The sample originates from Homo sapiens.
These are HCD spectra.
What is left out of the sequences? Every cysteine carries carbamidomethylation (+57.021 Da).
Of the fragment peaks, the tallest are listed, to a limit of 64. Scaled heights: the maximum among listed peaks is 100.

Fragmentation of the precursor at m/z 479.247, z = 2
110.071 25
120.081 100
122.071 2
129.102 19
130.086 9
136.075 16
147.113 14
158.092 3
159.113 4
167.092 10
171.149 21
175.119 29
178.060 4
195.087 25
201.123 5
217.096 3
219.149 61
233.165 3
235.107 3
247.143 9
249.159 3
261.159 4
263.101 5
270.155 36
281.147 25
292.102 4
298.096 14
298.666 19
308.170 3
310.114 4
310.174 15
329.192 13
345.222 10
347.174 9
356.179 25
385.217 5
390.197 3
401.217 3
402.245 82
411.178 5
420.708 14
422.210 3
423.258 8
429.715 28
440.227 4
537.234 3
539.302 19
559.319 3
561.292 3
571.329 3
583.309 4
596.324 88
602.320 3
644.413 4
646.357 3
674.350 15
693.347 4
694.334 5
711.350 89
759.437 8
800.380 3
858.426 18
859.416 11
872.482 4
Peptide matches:
- VFDGHGGIR [99%]
Monoisotopic mass: 956.4828 Da
Intensity explained: 72%
Cleavages seen: 7 of 8
Protein's organism: Homo sapiens
Fragment annotation: immonium H 110.071, immonium F 120.081, y1-NH3+ 158.092, internal-GH-CO 167.092, y1+ 175.119, internal-GH 195.087, a2+ 219.149, internal-FD-CO 235.107, b2+ 247.143, internal-FD 263.101, y5++ 270.155, y6++ 298.666, internal-DGH 310.114, y3+ 345.222, y7-H2O++ 347.174, y7++ 356.179, y4-NH3+ 385.217, y4+ 402.245, y8-H2O++ 420.708, y8++ 429.715, y5+ 539.302, y6+ 596.324, y7-H2O+ 693.347, y7+ 711.350, y8+ 858.426